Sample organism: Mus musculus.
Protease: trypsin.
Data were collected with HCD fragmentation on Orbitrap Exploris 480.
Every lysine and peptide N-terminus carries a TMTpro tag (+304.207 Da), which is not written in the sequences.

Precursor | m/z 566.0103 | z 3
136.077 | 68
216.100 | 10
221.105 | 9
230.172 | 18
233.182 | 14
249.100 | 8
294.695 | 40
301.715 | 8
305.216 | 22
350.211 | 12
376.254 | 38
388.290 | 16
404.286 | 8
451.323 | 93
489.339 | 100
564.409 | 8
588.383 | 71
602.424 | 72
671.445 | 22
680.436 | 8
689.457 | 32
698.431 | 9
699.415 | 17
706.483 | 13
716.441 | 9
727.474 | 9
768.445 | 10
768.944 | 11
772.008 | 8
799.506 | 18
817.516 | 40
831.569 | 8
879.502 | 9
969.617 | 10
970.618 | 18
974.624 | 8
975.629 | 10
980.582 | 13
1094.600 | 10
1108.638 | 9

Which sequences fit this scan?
{"ALISQYQHK": "very high, 99%"}

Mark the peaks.
b2 = 489.34; y1 = 451.32; b3 = 602.42; y2 = 588.38; imm Y = 136.08; y2^2+ = 294.70; b5 = 817.52; b1 = 376.25; b4 = 689.46; tag ion = 305.22; b4-18 = 671.45; b5-18 = 799.51; y3-17 = 699.42; b6 = 980.58; y3-17^2+ = 350.21; SQ internal = 216.10; y6 = 1094.60; y3-18 = 698.43; b7 = 1108.64; y3 = 716.44; y4 = 879.50

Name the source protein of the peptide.
Dedicator of cytokinesis protein 3 (Dock3, Q8CIQ7), residues 1520 to 1528.

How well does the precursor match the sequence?
+7.4 ppm, based on a calculated m/z of 566.0061.

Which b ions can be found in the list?
b1, b2, b3, b4, b5, b6 and b7.

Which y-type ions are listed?
y1, y2, y3, y4 and y6.